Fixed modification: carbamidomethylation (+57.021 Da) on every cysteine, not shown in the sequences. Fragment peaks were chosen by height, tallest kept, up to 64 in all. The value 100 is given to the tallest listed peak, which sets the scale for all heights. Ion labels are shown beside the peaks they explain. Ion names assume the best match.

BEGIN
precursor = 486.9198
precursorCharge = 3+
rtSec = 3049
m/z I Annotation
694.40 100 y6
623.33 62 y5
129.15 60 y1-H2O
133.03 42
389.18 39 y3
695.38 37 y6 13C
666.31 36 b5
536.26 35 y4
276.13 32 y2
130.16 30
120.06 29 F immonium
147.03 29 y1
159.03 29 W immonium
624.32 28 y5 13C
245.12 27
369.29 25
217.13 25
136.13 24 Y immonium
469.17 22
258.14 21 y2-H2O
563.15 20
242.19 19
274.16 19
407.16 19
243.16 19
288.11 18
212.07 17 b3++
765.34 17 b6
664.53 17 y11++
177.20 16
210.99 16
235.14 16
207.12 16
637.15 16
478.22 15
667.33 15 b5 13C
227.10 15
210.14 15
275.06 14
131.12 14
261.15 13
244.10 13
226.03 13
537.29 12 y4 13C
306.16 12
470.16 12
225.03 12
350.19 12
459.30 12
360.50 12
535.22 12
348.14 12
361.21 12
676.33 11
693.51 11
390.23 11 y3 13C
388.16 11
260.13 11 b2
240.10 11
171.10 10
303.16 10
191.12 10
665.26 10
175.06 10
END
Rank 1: MKYWGVASFLQ[+0.9840]K, very high
Calculated mass: 1457.7377 Da | Mass error: -0.1 ppm | Explained intensity: 49% | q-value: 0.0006 | Protein: Retinol-binding protein 4 (RBP4, P02753) | Precursor neutral mass: 1457.738 Da | Residues whose order the peaks leave open: W4-G5

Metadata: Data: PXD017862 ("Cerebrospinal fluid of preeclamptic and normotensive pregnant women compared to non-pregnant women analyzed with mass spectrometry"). This sample is of Homo sapiens origin. Recorded for this sample: material: cerebrospinal fluid. Proteins were subjected to digestion with trypsin. Acquired on Orbitrap Fusion Lumos with HCD. Fragment tolerance: 0.5 m/z.